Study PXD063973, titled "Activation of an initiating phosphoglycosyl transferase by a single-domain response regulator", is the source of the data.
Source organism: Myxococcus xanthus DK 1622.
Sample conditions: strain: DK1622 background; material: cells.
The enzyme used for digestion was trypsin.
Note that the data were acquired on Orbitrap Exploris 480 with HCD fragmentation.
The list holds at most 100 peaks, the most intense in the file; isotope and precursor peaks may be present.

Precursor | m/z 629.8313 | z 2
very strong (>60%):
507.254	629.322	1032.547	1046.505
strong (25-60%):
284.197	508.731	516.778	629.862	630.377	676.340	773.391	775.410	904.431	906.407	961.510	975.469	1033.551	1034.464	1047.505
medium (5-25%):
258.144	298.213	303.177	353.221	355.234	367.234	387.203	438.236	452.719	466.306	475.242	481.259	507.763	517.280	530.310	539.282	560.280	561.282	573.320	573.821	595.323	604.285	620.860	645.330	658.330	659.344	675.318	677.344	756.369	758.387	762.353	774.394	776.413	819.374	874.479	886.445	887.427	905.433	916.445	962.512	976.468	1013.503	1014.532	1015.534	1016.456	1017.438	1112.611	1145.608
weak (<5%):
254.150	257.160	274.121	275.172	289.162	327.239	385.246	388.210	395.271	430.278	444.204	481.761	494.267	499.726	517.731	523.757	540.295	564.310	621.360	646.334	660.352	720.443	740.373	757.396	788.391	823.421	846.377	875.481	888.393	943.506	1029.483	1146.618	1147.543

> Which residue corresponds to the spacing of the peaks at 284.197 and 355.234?
That is a gap of 71.037, so it matches alanine (A) (residue mass 71.037).

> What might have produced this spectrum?
LVAAMQDNIQR, 99%

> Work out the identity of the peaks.
- y2, 303.18
- y4, 530.31
- y5, 645.33
- y6, 773.39
- y6^2, 387.20
- y7, 904.43
- y7^2, 452.72
- y8, 975.47
- y9, 1046.51
- y9^2, 523.76
- b3, 284.20
- b4, 355.23
- y6-NH3, 756.37
- y7-NH3^2, 444.20
- y9-NH3, 1029.48
- a4, 327.24
- internal-AAM, 274.12
- y5 M+1, 646.33
- y6 M+1, 774.39
- y7 M+1, 905.43
- y8 M+1, 976.47
- y9 M+1, 1047.51
Probable second peptide in the scan: LLQSGSAEWNR [z=2] - y2 289.16, y3 475.24, y4 604.29, y5 675.32, y6 762.35, y7 819.37, y8 906.41, y9 1034.46, y10 1147.54